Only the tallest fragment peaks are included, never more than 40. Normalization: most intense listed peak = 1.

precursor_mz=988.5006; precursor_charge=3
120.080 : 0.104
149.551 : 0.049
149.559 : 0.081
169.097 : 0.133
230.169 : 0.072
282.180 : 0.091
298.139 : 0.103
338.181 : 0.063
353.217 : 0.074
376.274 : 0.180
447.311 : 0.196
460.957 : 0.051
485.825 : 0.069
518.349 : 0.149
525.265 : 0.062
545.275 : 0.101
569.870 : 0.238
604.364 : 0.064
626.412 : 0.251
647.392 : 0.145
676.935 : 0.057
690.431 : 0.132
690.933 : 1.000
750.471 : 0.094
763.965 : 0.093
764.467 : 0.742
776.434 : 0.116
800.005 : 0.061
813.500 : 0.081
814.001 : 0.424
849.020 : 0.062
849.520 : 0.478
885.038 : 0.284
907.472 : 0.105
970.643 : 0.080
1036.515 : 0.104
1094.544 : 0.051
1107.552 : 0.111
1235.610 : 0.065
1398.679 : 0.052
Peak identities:
- 120.08: imm(F)
- 230.17: cleaved tag
- 604.36: b3
- 338.18: y2
Leading candidate: (tmt)-FNIPPVGTVAHEWFMGTAAVVGDYR (prob. 0.60); (tmt)-STNDENERRQFFEEYIADLK(tmt) selected as M+1 (prob. 0.05); something else (prob. 0.35)
More than one sequence is compatible with the scan.
Precursor neutral mass: 2962.480 Da

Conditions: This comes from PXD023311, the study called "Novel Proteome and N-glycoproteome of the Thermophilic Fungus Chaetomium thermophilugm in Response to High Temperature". Organism(s): Thermochaetoides thermophila. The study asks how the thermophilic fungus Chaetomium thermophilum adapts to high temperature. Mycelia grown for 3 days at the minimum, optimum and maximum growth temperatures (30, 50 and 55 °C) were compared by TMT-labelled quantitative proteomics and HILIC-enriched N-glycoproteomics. Conditions of this sample: strain: CGMCC 3.17990; material: mycelium; medium: CCM medium; time: 3 days growth; temperature: 30, 50 and 55 °C mixed in one TMT set; fraction: 7. Digest: trypsin. Instrument and fragmentation method: Q Exactive Plus, HCD.